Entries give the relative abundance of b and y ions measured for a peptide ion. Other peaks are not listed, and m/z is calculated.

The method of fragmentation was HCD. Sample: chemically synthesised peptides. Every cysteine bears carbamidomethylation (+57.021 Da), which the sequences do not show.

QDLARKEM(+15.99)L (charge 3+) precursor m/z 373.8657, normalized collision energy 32
<pre>
(132.102 0.496) y1
(244.093 0.036) b2
(279.137 0.172) y2
(292.661 0.034) b5++
(346.692 0.054) y5++
(382.210 1.000) y6++
(421.230 0.171) b7++
(438.752 0.348) y7++
(494.748 0.079) b8++
(496.266 0.200) y8++
(536.275 0.067) y4
(584.315 0.378) b5
(692.376 0.069) y5
(763.413 0.224) y6
(841.453 0.062) b7
</pre>

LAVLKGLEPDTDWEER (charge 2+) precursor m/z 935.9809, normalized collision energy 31
<pre>
(175.119 0.098) y1
(185.128 0.371) b2
(284.197 0.698) b3
(304.162 0.102) y2
(397.281 0.103) b4
(433.204 0.026) y3
(524.223 0.010) y8++
(525.376 0.031) b5
(582.397 0.124) b6
(619.283 0.358) y4
(695.481 0.076) b7
(734.310 0.030) y5
(737.844 0.309) y12++
(794.386 0.131) y13++
(824.524 0.112) b8
(835.358 0.287) y6
(843.920 0.049) y14++
(879.439 0.027) y15++
(950.385 0.036) y7
(1036.604 0.018) b10
(1047.438 0.775) y8
(1176.480 0.248) y9
(1252.678 0.022) b12
(1289.564 0.170) y10
(1346.586 1.000) y11
(1474.681 0.322) y12
(1587.765 0.098) y13
(1696.843 0.011) b15
</pre>

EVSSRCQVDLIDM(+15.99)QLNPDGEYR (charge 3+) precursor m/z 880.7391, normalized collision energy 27
<pre>
(175.119 0.060) y1
(229.118 0.083) b2
(338.182 0.170) y2
(368.667 0.114) y6++
(524.246 0.315) y4
(531.238 0.110) b9++
(587.780 0.093) b10++
(639.273 0.062) y5
(719.314 0.072) b6
(736.326 1.000) y6
(775.353 0.104) b13++
(839.382 0.049) b14++
(847.373 0.067) b7
(850.369 0.735) y7
(895.924 0.059) b15++
(946.441 0.215) b8
(963.453 0.381) y8
(1061.468 0.355) b9
(1091.512 0.172) y9
(1174.552 0.390) b10
(1206.550 0.052) y20++
(1238.547 0.076) y10
(1287.636 0.378) b11
(1353.574 0.145) y11
(1402.663 0.191) b12
</pre>

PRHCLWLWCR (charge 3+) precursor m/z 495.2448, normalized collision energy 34
<pre>
(175.119 0.364) y1
(254.161 0.166) b2
(276.129 0.370) b4++
(332.671 0.202) b5++
(335.150 0.243) y2
(391.220 0.252) b3
(425.711 0.206) b6++
(482.253 0.094) b7++
(521.229 1.000) y3
(551.251 0.311) b4
(634.313 0.943) y4
(820.392 0.420) y5
(850.414 0.113) b6
</pre>

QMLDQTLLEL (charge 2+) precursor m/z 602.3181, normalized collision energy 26
<pre>
(132.102 0.626) y1
(261.145 0.340) y2
(374.229 0.353) y3
(717.324 0.254) b6
(830.408 1.000) b7
(943.492 0.301) b8
</pre>

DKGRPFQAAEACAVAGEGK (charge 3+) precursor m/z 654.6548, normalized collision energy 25
<pre>
(147.113 0.178) y1
(204.134 0.308) y2
(244.129 0.106) b2
(390.198 0.281) y4
(396.189 0.175) y8++
(415.219 0.361) b7++
(431.708 0.149) y9++
(450.738 0.533) b8++
(457.252 0.052) b4
(461.235 0.505) y5
(486.257 0.839) b9++
(531.748 0.048) y11++
(550.778 1.000) b10++
(560.304 0.525) y6
(586.296 0.806) b11++
(631.341 0.642) y7
(666.312 0.319) b12++
(701.830 0.379) b13++
(751.364 0.268) b14++
(753.356 0.059) y15++
(786.883 0.146) b15++
(791.372 0.723) y8
(815.394 0.075) b16++
(829.432 0.142) b7
(859.918 0.724) y17++
(862.409 0.704) y9
(879.915 0.214) b17++
(900.469 0.125) b8
(971.506 0.161) b9
(991.451 0.452) y10
(1062.488 0.185) y11
(1100.548 0.113) b10
(1133.526 0.096) y12
(1171.585 0.100) b11
</pre>

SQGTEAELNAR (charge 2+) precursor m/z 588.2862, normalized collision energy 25
<pre>
(175.119 0.037) y1
(216.098 0.579) b2
(246.156 0.041) y2
(273.119 0.100) b3
(360.199 0.102) y3
(374.167 0.090) b4
(401.706 0.003) y7++
(473.283 0.151) y4
(480.741 0.021) y9++
(503.210 0.057) b5
(544.770 0.055) y10++
(574.247 0.025) b6
(602.326 0.205) y5
(673.363 0.350) y6
(703.289 0.025) b7
(802.405 0.256) y7
(816.373 0.017) b8
(903.453 0.142) y8
(930.416 0.003) b9
(960.474 1.000) y9
(1001.453 0.005) b10
</pre>

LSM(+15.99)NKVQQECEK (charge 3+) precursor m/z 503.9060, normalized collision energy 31
<pre>
(147.113 0.180) y1
(201.123 0.106) b2
(436.186 0.060) y3
(565.229 0.063) y4
(581.780 0.179) y9++
(655.297 0.334) y10++
(693.287 0.089) y5
(698.813 1.000) y11++
(821.346 0.124) y6
(920.414 0.112) y7
</pre>

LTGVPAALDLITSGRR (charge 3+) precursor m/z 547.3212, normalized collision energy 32
<pre>
(175.119 0.032) y1
(215.139 0.087) b2
(272.160 0.039) b3
(371.229 0.021) b4
(388.242 0.002) y3
(401.748 0.056) y7++
(459.262 0.009) y8++
(515.804 0.011) y9++
(551.322 0.035) y10++
(576.321 0.013) y5
(586.841 0.046) y11++
(635.367 1.000) y12++
(684.902 0.022) y13++
(689.405 0.009) y6
(713.412 0.395) y14++
(763.936 0.194) y15++
(802.489 0.033) y7
(917.516 0.013) y8
(1030.600 0.003) y9
(1101.637 0.003) y10
(1252.715 0.007) b13
(1269.727 0.006) y12
</pre>

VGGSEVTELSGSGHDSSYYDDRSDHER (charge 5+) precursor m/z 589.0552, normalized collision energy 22
<pre>
(157.097 0.028) b2
(175.119 0.008) y1
(214.119 0.007) b3
(301.151 0.006) b4
(398.171 0.004) y9+++
(430.193 0.112) b5
(441.220 0.015) y3
(457.707 0.063) y7++
(515.221 0.011) y8++
(529.262 0.110) b6
(594.575 0.012) y14+++
(596.753 0.025) y9++
(613.582 0.027) y15+++
(630.309 0.030) b7
(642.593 0.036) y16+++
(661.600 0.454) y17+++
(678.284 0.016) y10++
(690.611 1.000) y18+++
(706.818 0.039) b15++
(721.800 0.006) y11++
(728.306 0.493) y19+++
(759.352 0.198) b8
(765.316 0.067) y12++
(771.320 0.225) y20+++
(805.002 0.166) y21+++
(822.830 0.010) y13++
(838.025 0.025) y22+++
(872.436 0.026) b9
</pre>

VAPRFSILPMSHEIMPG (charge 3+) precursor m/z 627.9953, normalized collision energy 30
<pre>
(171.113 0.038) b2
(173.092 1.000) y2
(304.133 0.041) y3
(668.863 0.103) b12++
(733.385 0.693) b13++
(771.451 0.147) b7
(789.927 0.453) b14++
(855.447 0.143) b15++
(856.437 0.080) y15++
(884.535 0.166) b8
(998.443 0.042) y9
(1112.629 0.030) b10
(1199.661 0.046) b11
</pre>

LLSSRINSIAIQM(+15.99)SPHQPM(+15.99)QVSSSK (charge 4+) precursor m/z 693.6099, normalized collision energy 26
<pre>
(147.113 0.043) y1
(227.175 0.164) b2
(436.253 0.073) b8++
(528.314 0.066) b10++
(535.245 0.042) y14+++
(572.774 0.040) y10++
(572.940 0.090) y15+++
(596.619 0.047) y16+++
(621.301 0.132) y11++
(664.817 0.062) y12++
(738.334 0.142) y13++
(802.364 0.167) y14++
(849.088 1.000) y23+++
(858.906 0.291) y15++
(871.500 0.184) b8
(879.424 0.089) y8
(886.783 0.133) y24+++
(894.424 0.381) y16++
(984.584 0.068) b9
(1007.483 0.048) y9
(1055.621 0.225) b10
</pre>